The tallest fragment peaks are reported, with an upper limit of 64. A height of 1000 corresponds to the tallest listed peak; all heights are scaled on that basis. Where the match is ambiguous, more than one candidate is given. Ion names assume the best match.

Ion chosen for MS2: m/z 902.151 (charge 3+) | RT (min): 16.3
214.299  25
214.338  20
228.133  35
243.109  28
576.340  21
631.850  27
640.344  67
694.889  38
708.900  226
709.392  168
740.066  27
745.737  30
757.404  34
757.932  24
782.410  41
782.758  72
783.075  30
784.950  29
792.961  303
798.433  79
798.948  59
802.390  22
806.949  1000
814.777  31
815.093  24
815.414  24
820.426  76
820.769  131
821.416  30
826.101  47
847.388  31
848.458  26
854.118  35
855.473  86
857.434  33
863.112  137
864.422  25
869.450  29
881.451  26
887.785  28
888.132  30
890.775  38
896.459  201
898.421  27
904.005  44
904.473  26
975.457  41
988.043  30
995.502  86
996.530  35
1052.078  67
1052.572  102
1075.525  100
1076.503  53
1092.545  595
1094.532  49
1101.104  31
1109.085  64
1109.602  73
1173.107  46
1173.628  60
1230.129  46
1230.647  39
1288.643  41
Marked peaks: 806.949 b13++, 1092.545 y10, 708.900 b11++, 896.459 parent-NH3+++, 1052.572 b18++ 13C, 1075.525 y10-NH3, 855.473 b14++, 995.502 y9, 798.433 b13-NH3++, 1052.078 b18++, 1109.085 b19++, 1173.107 b20++, 1230.129 b21++, 904.005 b15++, 1288.643 y12, 228.133 y2-H2O, 757.404 b12++, 988.043 b17++, 243.109 int. QN, 631.850 b10-NH3++, 898.421 y8, 576.340 b9++
Best candidate: REKPRVQEKQHPVPPPAQNQNQV [0.90]
Modified residues: none | Formula: C116H190N40O35 | Monoisotopic mass: 2703.4317 Da | Matched intensity: 58% | Source protein: Zyxin (ZYX, Q15942) | Location: 320-342 | Species: Homo sapiens | Measured neutral mass: 2703.431 Da

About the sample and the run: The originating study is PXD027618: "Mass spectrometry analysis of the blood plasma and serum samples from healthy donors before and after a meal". In terms of species, the sample is from Homo sapiens. Recorded for this sample: material: blood serum; clinical group: healthy; extract: endogenous peptides (below 10 kDa ultrafiltrate, C18 desalted). Sample preparation did not include digestion with a protease. Note that the instrument was Q Exactive HF.